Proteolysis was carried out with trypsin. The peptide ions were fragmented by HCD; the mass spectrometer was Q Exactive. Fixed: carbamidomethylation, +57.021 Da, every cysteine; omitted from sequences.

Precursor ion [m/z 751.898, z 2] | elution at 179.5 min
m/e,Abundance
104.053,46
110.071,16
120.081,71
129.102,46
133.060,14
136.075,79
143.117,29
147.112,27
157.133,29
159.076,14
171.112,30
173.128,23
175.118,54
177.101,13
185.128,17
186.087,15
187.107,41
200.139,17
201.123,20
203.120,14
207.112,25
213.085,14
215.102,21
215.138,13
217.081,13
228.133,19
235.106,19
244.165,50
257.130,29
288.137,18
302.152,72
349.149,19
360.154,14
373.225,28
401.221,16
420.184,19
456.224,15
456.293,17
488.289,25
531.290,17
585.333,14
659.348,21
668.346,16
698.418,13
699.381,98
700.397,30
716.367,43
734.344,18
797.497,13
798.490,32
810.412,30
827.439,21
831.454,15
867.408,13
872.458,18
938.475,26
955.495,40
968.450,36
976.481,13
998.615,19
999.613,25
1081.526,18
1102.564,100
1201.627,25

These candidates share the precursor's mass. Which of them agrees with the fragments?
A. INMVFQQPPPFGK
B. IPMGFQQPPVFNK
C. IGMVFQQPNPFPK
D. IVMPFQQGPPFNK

IGMVFQQPNPFPK (C).

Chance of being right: 0.90
Ions assigned: 104.053 (imm(M)) | 120.081 (imm(F)) | 129.102 (y1-H2O) | 143.117 (a2) | 147.112 (y1) | 171.112 (b2) | 244.165 (y2) | 288.137 (internal GMV) | 302.152 (b3) | 373.225 (a4) | 401.221 (b4) | 456.224 (internal PNPF) | 488.289 (y4) | 699.381 (y6) | 810.412 (y7-NH3) | 827.439 (y7) | 938.475 (y8-NH3) | 955.495 (y8) | 1102.564 (y9) | 1201.627 (y10)